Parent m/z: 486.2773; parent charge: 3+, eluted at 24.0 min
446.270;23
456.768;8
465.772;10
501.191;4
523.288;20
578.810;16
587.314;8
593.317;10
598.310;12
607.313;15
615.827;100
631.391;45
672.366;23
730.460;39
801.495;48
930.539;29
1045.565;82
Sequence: IIGQDEAVK(cam)AISR
Certainty: 90%
Formula: C62H109N19O21
Calculated monoisotopic mass: 1455.8045 Da
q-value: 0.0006
Protein: Chaperone protein ClpC1, chloroplastic (CLPC1, Q9FI56)
Position in protein: 610-622
Organism: Arabidopsis thaliana
Order not shown by the fragments: A10-R13
Peak assignments:
446.270;23 y4
456.768;8 y8-H2O++
465.772;10 y8++
501.191;4 ?
523.288;20 y9++
578.810;16 ?
587.314;8 y10++
593.317;10 ?
598.310;12 ?
607.313;15 y11-NH3++
615.827;100 y11++
631.391;45 y5
672.366;23 y12++
730.460;39 y6
801.495;48 y7
930.539;29 y8
1045.565;82 y9

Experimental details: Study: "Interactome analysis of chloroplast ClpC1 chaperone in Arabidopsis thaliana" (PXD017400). Biological source: Arabidopsis thaliana. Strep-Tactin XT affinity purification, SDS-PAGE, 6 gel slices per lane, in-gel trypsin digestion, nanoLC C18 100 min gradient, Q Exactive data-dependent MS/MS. Sample details: material: rosette leaf, StrepTactin affinity eluate. Proteolysis was carried out with trypsin. Mass spectrometer used: Q Exactive.